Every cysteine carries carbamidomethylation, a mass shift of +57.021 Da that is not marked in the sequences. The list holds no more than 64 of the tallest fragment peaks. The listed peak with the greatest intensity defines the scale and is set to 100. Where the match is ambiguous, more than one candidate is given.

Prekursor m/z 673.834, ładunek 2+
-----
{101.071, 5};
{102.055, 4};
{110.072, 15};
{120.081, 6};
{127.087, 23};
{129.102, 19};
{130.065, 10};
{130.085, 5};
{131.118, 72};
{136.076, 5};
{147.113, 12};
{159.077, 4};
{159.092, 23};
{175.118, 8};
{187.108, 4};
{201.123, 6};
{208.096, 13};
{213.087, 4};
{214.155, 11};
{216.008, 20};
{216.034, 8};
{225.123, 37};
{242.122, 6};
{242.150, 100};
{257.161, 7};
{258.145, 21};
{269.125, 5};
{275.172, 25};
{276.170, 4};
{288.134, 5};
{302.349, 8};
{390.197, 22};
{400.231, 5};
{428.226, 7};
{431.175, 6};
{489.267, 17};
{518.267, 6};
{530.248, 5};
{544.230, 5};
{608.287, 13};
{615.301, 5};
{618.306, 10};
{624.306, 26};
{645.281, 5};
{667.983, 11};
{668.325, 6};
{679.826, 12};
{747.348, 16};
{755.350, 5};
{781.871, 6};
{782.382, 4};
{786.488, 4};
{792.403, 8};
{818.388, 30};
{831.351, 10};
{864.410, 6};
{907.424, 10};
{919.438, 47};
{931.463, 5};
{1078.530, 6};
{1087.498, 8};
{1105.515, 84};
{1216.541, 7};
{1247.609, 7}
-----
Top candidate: LQWTAEEVDQK
Confidence: confident, 99%
PTMs: none; Explained intensity: 60%; Bonds covered: 9 of 10
What each peak is: 101.07 is imm Q; 102.06 is imm E; 129.10 is y1-H2O; 130.09 is y1-NH3; 147.11 is y1; 159.09 is imm W; 214.16 is a2; 225.12 is b2-NH3; 242.15 is b2; 257.16 is y2-H2O; 258.15 is y2-NH3; 275.17 is y2; 288.13 is int. WT; 390.20 is y3; 400.23 is a3; 428.23 is b3; 431.18 is int. TAEE; 489.27 is y4; 608.29 is y10-H2O^2; 618.31 is y5; 747.35 is y6; 818.39 is y7; 919.44 is y8; 1087.50 is y9-H2O; 1105.52 is y9; 1216.54 is y10-NH3

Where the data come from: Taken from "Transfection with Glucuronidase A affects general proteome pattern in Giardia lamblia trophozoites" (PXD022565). The biological material was derived from Giardia duodenalis assemblage B. Recorded for this sample: strain: WBC6; material: trophozoites; genotype: wild type (untransfected); medium: modified TYI-S-33. Proteins were proteolysed with trypsin. Recorded with HCD fragmentation (instrument: Q Exactive HF).